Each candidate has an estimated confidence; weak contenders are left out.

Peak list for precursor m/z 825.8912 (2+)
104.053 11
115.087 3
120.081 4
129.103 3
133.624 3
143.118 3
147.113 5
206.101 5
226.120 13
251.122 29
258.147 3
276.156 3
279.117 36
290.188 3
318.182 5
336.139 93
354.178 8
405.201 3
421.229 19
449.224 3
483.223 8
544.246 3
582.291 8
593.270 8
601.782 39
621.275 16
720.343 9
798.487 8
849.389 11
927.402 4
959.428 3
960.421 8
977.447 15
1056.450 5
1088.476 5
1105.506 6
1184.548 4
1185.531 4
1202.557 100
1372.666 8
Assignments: 104.05 immonium M, 120.08 immonium F, 129.10 y1-H2O, 147.11 y1, 226.12 int. PQ, 251.12 a2, 258.15 y2-H2O, 276.16 y2, 279.12 b2, 318.18 int. FGL, 336.14 b3, 354.18 int. PQQ, 405.20 y3, 421.23 a4, 449.22 b4, 483.22 int. PQQE, 544.25 y9-H2O²⁺, 582.29 int. PQQEV, 593.27 y10-NH3²⁺, 601.78 y10²⁺, 621.28 y5, 720.34 y6, 849.39 y7, 959.43 y8-H2O, 960.42 y8-NH3, 977.45 y8, 1088.48 y9-NH3, 1105.51 y9, 1184.55 y10-H2O, 1185.53 y10-NH3, 1202.56 y10, 1372.67 y12
Ranked matches:
* MFGLPQQEVSEEEK	99%
Molecular formula: C71H111N17O26S | Monoisotopic mass: 1649.7607 Da | Error: +4.3 ppm | Explained intensity: 93% | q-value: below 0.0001 | Source protein: Mitochondrial import receptor subunit TOM5 (TOM5, P80967) | Residues: 1-14 | Measured neutral mass: 1649.768 Da

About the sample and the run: The sample was obtained from Saccharomyces cerevisiae. Recorded for this sample: material: mitochondria; genotype: wild type; method: Orbitrap Exploris 480, DDA positive mode. The digest was prepared with trypsin. Ions fragmented via HCD.